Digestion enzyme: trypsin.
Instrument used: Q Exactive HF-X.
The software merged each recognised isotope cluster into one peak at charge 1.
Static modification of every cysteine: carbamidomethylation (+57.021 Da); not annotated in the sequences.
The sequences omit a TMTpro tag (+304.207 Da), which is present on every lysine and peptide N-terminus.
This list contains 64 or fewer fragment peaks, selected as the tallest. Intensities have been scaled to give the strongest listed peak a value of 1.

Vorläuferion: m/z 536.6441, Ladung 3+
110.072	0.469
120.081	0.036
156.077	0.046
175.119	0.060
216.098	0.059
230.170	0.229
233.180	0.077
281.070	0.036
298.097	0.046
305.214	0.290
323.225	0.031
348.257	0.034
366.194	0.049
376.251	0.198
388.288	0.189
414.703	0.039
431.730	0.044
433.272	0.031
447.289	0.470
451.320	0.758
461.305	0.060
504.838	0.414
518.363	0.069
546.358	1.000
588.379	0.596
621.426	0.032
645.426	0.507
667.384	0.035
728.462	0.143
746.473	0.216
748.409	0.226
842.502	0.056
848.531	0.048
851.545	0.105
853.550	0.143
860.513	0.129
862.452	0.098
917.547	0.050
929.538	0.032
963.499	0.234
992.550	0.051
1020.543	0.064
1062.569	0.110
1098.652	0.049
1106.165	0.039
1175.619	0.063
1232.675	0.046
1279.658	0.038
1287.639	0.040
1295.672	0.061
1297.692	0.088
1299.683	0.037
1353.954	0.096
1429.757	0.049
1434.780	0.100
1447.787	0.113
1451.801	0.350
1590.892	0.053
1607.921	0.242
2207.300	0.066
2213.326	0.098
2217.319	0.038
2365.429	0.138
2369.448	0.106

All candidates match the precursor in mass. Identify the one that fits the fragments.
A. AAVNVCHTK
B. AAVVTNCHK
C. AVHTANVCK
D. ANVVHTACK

B, that is, AAVVTNCHK. Counting the matched b and y ions gives 6 for A, 15 for B, 3 for C and 3 for D.

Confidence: 0.99
Assigned peaks: 110.072 (immonium H), 216.098 (int(TN)), 298.097 (int(CH)), 305.214 (intact tag), 348.257 (a1), 366.194 (y3-NH3^2), 376.251 (b1), 431.730 (y4^2), 447.289 (b2), 451.320 (y1), 518.363 (a3), 546.358 (b3), 588.379 (y2), 645.426 (b4), 728.462 (b5-H2O), 746.473 (b5), 748.409 (y3), 842.502 (b6-H2O), 860.513 (b6), 862.452 (y4), 963.499 (y5), 992.550 (a7), 1020.543 (b7), 1062.569 (y6), 1232.675 (y8), 1607.921 (precursor)